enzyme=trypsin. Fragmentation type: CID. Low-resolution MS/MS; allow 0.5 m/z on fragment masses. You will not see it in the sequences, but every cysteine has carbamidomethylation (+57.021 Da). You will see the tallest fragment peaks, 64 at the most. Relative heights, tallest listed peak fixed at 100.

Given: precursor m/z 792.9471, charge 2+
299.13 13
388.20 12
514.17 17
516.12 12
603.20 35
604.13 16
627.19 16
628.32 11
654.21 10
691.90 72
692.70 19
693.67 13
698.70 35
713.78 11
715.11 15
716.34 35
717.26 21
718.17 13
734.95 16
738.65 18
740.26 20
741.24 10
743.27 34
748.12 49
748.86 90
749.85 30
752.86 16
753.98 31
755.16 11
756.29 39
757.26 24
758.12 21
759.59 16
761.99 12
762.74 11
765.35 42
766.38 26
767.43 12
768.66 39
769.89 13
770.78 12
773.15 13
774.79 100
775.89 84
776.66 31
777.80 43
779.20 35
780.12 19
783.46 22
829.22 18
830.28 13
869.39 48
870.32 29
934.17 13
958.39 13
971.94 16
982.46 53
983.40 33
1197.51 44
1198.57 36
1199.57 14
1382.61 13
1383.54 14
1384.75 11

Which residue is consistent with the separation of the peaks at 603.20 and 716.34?
Observed 113.14, residue mass 113.08, matched to leucine or isoleucine (L/I).

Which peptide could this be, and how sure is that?
ITGEILEIISGANALA
Estimated confidence: 99%

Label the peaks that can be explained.
y4 at 388.20, y6 at 516.12, y7 at 603.20, y8 at 716.34, y10 at 958.39, b5 at 514.17, b6 at 627.19, b7 at 756.29, b8 at 869.39, b9 at 982.46, b12 at 1197.51, b14 at 1382.61, y7 M+1 at 604.13, y8 M+1 at 717.26, b7 M+1 at 757.26, b8 M+1 at 870.32, b9 M+1 at 983.40, b12 M+1 at 1198.57, b14 M+1 at 1383.54

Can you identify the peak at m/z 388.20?
That peak, m/z 388.20, is y4: the last 4 residues (NALA), charge 1+.

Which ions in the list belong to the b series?
b5, b6, b7, b8, b9, b12 and b14.

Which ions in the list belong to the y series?
y4, y6, y7, y8 and y10.